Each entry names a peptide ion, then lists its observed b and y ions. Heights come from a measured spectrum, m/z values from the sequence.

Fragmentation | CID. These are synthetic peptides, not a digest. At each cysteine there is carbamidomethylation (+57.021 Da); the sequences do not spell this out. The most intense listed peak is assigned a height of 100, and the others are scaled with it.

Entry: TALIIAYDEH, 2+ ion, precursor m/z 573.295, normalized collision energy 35
173.0921	4	b2+
285.1194	3	y2+
286.1761	33	b3+
374.1690	1	y6++
399.2602	44	b4+
400.1463	20	y3+
430.7111	1	y7++
487.2531	13	y8++
512.3442	31	b5+
522.7717	1	y9++
563.2096	28	y4+
583.3813	10	b6+
634.2467	69	y5+
746.4447	9	b7+
747.3308	100	y6+
860.4149	29	y7+
861.4716	15	b8+
973.4989	19	y8+
990.5142	1	b9+
1044.5360	1	y9+

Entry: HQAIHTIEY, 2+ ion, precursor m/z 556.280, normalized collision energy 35
182.0812	3	y1+
266.1248	4	b2+
294.1561	3	b5++
311.1237	4	y2+
337.1619	1	b3+
344.6799	12	b6++
401.2219	8	b7++
424.2078	2	y3+
450.2459	6	b4+
465.7432	100	b8++
487.7507	1	y8++
525.2555	4	y4+
587.3049	8	b5+
662.3144	5	y5+
688.3525	6	b6+
775.3985	2	y6+
801.4366	20	b7+
846.4356	6	y7+
930.4792	2	b8+
974.4942	4	y8+

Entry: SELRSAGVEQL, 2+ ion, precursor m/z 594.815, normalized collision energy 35
217.0819	3	b2+
260.1605	8	y2+
287.1532	1	b5++
330.1660	2	b3+
389.2031	24	y3+
400.7167	2	b8++
465.2380	15	b9++
486.2671	18	b4+
486.7773	18	y9++
488.2715	3	y4+
529.2673	100	b10++
545.2930	11	y5+
551.2986	1	y10++
573.2991	6	b5+
616.3301	2	y6+
644.3362	17	b6+
701.3577	5	b7+
703.3621	8	y7+
800.4261	83	b8+
859.4632	4	y8+
929.4687	30	b9+
972.5472	7	y9+
1057.5272	3	b10+